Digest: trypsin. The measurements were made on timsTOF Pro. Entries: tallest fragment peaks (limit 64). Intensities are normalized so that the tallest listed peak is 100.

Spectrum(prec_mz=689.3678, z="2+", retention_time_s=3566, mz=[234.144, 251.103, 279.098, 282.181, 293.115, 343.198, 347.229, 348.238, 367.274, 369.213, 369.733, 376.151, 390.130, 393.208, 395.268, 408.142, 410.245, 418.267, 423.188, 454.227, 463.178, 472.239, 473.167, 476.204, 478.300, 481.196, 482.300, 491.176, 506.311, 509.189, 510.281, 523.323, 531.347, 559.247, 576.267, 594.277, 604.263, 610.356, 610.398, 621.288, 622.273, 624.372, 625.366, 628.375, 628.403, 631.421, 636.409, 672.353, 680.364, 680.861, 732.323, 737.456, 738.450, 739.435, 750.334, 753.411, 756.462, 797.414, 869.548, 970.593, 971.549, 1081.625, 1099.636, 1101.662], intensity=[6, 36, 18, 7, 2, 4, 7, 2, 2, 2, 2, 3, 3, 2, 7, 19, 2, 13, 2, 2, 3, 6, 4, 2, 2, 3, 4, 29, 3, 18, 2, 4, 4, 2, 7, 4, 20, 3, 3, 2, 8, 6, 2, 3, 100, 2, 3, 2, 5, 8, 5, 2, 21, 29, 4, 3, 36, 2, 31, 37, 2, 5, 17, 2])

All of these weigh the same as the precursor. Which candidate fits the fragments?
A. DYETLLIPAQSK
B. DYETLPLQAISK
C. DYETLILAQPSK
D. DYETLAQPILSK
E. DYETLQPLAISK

Candidate E.

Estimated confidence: near certain, 99%
Fragment assignments:
234.144: y2 +SK
347.229: y3 +I
418.267: y4 +A
531.347: y5 +L
628.403: y6 +P
756.462: y7 +Q
869.548: y8 +L
970.593: y9 +T
1099.636: y10 +E
279.098: b2 +DY
408.142: b3 +E
509.189: b4 +T
622.273: b5 +L
750.334: b6 +Q
610.398: y6-H2O
738.450: y7-H2O
739.435: y7-NH3
369.733: y7-H2O^2
1081.625: y10-H2O
390.130: b3-H2O
491.176: b4-H2O
604.263: b5-H2O
732.323: b6-H2O
251.103: a2
481.196: a4
594.277: a5
680.364: parent-H2O^2
680.861: parent-NH3^2
282.181: PLA internal
293.115: YE internal
343.198: TLQ internal
395.268: PLAI internal
472.239: ETLQ internal
482.300: PLAIS internal